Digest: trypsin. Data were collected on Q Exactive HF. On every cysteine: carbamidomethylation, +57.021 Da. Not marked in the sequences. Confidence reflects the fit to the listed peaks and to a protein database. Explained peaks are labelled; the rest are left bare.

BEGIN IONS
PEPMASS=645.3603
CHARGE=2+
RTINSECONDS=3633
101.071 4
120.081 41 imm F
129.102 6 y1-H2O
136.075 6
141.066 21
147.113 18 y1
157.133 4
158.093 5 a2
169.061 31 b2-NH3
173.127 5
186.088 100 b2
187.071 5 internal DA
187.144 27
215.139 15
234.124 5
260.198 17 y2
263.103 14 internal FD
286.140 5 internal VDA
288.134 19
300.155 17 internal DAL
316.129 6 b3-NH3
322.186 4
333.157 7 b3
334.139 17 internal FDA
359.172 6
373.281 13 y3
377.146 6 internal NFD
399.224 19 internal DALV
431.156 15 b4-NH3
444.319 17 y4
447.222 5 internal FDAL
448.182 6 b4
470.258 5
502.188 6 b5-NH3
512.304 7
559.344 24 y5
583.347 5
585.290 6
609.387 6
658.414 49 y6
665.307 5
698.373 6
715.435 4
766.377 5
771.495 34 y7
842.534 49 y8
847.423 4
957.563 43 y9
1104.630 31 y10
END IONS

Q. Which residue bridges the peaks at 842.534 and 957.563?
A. Spacing 115.029 -> aspartate (D), residue mass 115.027.

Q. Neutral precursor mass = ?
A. Result 1288.706 Da; calc: (m/z − 1.00728) × 2.

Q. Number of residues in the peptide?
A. Number of residues: 12.

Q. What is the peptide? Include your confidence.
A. ANFDALVDALIK (99%)

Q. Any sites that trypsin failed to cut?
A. No missed cleavages.